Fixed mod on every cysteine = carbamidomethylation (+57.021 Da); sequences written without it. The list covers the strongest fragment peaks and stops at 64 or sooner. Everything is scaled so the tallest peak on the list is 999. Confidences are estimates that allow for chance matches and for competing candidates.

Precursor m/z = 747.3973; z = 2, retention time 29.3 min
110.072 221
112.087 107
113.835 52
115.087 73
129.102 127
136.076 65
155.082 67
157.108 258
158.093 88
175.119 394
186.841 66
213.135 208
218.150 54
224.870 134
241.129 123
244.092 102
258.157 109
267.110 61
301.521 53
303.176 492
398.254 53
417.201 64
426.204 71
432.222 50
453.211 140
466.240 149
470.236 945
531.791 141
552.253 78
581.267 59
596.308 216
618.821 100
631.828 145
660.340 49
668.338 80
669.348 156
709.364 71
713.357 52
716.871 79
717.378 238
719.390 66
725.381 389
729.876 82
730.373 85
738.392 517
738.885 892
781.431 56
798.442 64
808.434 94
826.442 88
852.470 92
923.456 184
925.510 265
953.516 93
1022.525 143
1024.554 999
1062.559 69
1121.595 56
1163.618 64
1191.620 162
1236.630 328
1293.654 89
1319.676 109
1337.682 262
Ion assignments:
* 175.119 = y1
* 303.176 = y3
* 432.222 = y4
* 781.431 = y7
* 852.470 = y8
* 953.516 = y9
* 1024.554 = y10
* 1236.630 = y12
* 618.821 = y12++
* 1337.682 = y13
* 669.348 = y13++
* 258.157 = b2
* 470.236 = b4
* 713.357 = b7
* 826.442 = b8
* 925.510 = b9
* 1062.559 = b10
* 531.791 = b10++
* 1191.620 = b11
* 596.308 = b11++
* 631.828 = b12++
* 1319.676 = b13
* 660.340 = b13++
* 157.108 = y1-H2O
* 158.093 = y1-NH3
* 552.253 = y5-NH3
* 241.129 = b2-NH3
* 453.211 = b4-NH3
* 808.434 = b8-H2O
* 798.442 = a8
* 1163.618 = a11
* 738.392 = precursor-H2O++
* 738.885 = precursor-NH3++
* 267.110 = int. HE
* 110.072 = Imm-H
* 112.087 = Imm-R-NH3
Proposed sequence: RTPDATALVHEAGR (confidence 0.99)
Modifications: none | Formula: C62H104N22O21 | Monoisotopic mass: 1492.7746 Da | Precursor mass error: +3.6 ppm | Backbone bonds with an ion: 12 of 13 | Precursor neutral mass: 1492.780 Da | Order taken from the database: P3-D4

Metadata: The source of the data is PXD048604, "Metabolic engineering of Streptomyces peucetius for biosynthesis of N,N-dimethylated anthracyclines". The analysed material came from Streptomyces peucetius subsp. caesius. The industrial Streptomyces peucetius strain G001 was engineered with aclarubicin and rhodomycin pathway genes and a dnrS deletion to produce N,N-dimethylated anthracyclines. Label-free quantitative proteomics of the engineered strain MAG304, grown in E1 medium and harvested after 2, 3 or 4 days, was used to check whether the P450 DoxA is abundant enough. The sample was digested using trypsin. Tandem mass spectra were obtained on Q Exactive HF by means of HCD fragmentation.